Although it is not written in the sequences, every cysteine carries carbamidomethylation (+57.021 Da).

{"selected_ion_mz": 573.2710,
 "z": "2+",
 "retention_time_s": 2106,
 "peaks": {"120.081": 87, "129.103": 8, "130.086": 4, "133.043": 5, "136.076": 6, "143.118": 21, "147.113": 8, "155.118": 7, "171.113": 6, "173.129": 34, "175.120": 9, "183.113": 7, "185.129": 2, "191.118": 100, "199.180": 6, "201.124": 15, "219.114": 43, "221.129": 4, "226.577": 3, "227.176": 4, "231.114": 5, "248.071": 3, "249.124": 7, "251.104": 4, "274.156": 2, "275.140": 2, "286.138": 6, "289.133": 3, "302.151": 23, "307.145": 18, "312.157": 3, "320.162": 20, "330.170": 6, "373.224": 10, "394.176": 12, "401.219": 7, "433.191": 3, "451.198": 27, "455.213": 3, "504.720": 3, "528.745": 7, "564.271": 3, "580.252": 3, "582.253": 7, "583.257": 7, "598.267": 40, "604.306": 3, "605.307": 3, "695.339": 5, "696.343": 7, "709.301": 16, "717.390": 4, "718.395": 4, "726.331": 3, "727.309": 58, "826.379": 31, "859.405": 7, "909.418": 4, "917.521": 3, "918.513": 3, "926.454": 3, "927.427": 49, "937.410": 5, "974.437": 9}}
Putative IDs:
#1 AFTVQ(+0.98)FGSCK, probability 0.99
Modifications: deamidation on Q5
Elemental formula: C51H76N12O16S
Calculated monoisotopic mass: 1144.5223 Da
Mass error: +4.5 ppm
Intensity explained: 79%
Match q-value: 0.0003
Protein: Photosystem I reaction center subunit N, chloroplastic (PSAN, P49107)
Taxon: Arabidopsis thaliana
Neutral mass: 1144.527 Da
Order not fixed by the main ion series: A1-F2
Peaks accounted for: [(147.113, "y1"), (307.145, "y2"), (394.176, "y3"), (451.198, "y4"), (598.267, "y5"), (727.309, "y6"), (826.379, "y7"), (927.427, "y8"), (219.114, "b2"), (320.162, "b3"), (695.339, "b6"), (129.103, "y1-H2O"), (130.086, "y1-NH3"), (289.133, "y2-H2O"), (433.191, "y4-H2O"), (580.252, "y5-H2O"), (709.301, "y6-H2O"), (909.418, "y8-H2O"), (455.213, "y8-H2O²⁺"), (528.745, "y9-H2O²⁺"), (302.151, "b3-H2O"), (401.219, "b4-H2O"), (191.118, "a2"), (173.129, "int. TV-CO"), (183.113, "int. TV-H2O"), (201.124, "int. TV"), (221.129, "int. FT-CO"), (231.114, "int. FT-H2O"), (248.071, "int. SC"), (249.124, "int. FT"), (120.081, "immonium F"), (133.043, "immonium C(cam)")]

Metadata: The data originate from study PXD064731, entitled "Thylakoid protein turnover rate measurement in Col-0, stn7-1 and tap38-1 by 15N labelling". The sample material stems from Arabidopsis thaliana. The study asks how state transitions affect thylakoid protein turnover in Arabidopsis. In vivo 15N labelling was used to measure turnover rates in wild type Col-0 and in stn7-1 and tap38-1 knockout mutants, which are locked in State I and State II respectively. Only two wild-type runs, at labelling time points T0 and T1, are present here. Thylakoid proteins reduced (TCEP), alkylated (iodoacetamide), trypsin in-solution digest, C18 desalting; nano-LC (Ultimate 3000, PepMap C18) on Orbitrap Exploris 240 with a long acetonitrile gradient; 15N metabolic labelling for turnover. Recorded for this sample: strain: Col-0; genotype: wild type; treatment: 15N metabolic labelling. Cleavage enzyme: trypsin. Mass spectrometer: Orbitrap Exploris 240. Fragmentation method: HCD.